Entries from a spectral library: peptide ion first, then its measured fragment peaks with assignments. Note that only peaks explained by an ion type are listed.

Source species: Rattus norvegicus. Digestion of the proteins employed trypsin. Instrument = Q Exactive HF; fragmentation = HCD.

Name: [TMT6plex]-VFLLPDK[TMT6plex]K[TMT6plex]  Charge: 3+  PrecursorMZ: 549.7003
<pre>
120.081:35.20% = F immonium,
230.171:100.00% = cleaved tag,
261.159:6.01% = int. FL,
301.245:28.54% = a1,
329.239:42.78% = b1,
367.271:85.45% = y2++,
376.276:49.02% = y1,
476.308:19.86% = b2,
529.854:14.38% = y5++,
586.393:10.83% = y6++,
589.397:32.05% = b3,
659.929:41.03% = y7++,
702.476:29.43% = b4,
733.539:6.44% = y2,
914.559:22.32% = b6,
945.614:33.42% = y4,
1058.708:6.79% = y5
</pre>
Assignment confidence: confident

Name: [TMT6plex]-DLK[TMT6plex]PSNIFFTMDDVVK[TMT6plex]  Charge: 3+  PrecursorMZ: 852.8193
<pre>
104.053:16.69% = M immonium,
120.081:34.04% = F immonium,
230.171:77.66% = cleaved tag,
345.198:16.23% = b1,
376.276:100.00% = y1,
408.275:18.93% = b3++,
475.345:50.39% = y2,
557.339:44.82% = b6++,
574.413:34.67% = y3,
613.880:66.42% = b7++,
687.415:90.21% = b8++,
689.445:36.41% = y4,
760.951:59.69% = b9++,
802.459:37.55% = b10-H2O++,
804.470:41.25% = y5,
811.477:46.46% = b10++,
846.821:18.37% = precursor-H2O+++,
847.149:32.29% = precursor-NH3+++,
934.510:24.31% = b12++,
935.506:45.35% = y6,
992.025:33.45% = b13++,
992.520:49.66% = b13++ iso1,
1036.559:39.73% = y7,
1041.554:15.66% = b14++,
1183.627:31.56% = y8,
1330.692:19.25% = y9
</pre>
Assignment confidence: confident